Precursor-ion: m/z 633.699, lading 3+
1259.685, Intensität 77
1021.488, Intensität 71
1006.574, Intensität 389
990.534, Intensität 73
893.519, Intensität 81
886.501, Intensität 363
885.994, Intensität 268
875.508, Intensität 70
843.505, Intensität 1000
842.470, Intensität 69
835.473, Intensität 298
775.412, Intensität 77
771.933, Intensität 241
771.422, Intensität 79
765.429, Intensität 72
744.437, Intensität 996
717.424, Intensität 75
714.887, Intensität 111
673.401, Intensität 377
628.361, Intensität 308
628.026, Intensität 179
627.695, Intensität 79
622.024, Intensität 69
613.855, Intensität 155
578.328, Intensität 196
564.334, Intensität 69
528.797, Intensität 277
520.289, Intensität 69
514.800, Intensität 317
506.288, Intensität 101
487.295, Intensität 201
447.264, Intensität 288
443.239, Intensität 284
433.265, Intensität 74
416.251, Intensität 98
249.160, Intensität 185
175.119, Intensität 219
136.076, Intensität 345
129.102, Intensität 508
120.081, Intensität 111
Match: KTKLGIDHYVASVNVVR (secure)
Modifications: none; Molecular formula: C85H143N25O24; Intensity explained: 71%; From protein: Rho GTPase-activating protein 36 (ARHGAP36, Q6ZRI8); Position in protein: 400-416; Neutral mass: 1898.075 Da; Order taken from the database: G5-H8, S12-V13, N14-V16
Peak assignments: y1 +R (175.119), y4 +NVV (487.295), y6 +SV (673.401), y7 +A (744.437), y8 +V (843.505), y9 +Y (1006.574), y13++ (714.887), y14++ +L (771.422), y15++ +K (835.473), y16++ +T (885.994), b8 (893.519), b8++ (447.264), b9++ +Y (528.797), b10++ +V (578.328), b11++ +A (613.855), b8-H2O (875.508), b9-NH3++ (520.289), prec-H2O+++ (627.695), prec-NH3+++ (628.026), Imm-Y (136.076), prec-NH3+++ isotope (628.361), y16++ isotope (886.501)

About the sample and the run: The biological source of the sample is Homo sapiens. The proteins were cleaved with trypsin. Which fragmentation method? HCD.